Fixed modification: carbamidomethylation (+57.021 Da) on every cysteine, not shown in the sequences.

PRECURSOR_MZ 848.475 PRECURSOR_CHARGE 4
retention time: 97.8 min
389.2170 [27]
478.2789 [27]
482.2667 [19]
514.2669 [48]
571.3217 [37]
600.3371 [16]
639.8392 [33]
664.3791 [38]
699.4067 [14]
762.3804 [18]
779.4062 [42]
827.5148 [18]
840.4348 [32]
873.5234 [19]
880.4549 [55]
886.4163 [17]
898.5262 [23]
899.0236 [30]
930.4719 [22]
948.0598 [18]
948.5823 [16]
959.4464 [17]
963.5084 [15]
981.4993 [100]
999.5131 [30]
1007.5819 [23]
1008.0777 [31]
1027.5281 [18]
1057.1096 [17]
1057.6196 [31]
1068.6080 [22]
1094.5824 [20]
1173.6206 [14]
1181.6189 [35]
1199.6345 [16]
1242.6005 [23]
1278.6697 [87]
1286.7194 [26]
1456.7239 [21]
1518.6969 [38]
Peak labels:
y9	981.50
y12	1278.67
y8	880.45
y7	779.41
y6	664.38
y11	1181.62
y12++	639.84
b17++ iso1	1008.08
b18++ iso1	1057.62
y4	478.28
int PYK	389.22
b11	1286.72
b17++	1007.58
y10	1094.58
y7-NH3	762.38
b18++	1057.11
int PLLFE	600.34
int PLLFEV	699.41
Likeliest peptide: FAPYKPQDILLKPLLFEVPSITTDSVFVGR
Certainty: 90%
Also possible: none close
PTMs: none
Chemical formula: C162H252N36O43
Bonds covered: 10 of 29
Protein's organism: Homo sapiens
Stretches of unproven order: F1-L11, K12-E17, S25-V26, F27-R30

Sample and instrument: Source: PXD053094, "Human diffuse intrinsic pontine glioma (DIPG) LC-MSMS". Sampled organism(s): Homo sapiens. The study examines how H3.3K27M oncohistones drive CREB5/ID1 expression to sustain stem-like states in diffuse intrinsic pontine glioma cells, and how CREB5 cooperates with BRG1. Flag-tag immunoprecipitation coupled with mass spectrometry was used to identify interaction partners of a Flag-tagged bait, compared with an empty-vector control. Whole-cell lysates of DIPG cells immunoprecipitated with anti-Flag affinity gel, eluates run on SDS-PAGE, Coomassie-stained bands excised, in-gel digested and analysed by LC-MS/MS on a Q Exactive HF; database search against human UniProt at 1% FDR. Sample details: material: anti-Flag immunoprecipitate from whole-cell lysate; extract: Flag affinity pull-down, SDS-PAGE gel bands. Peptides were generated by digestion with trypsin. Mass spectrometer: Q Exactive HF. Fragmentation method: HCD.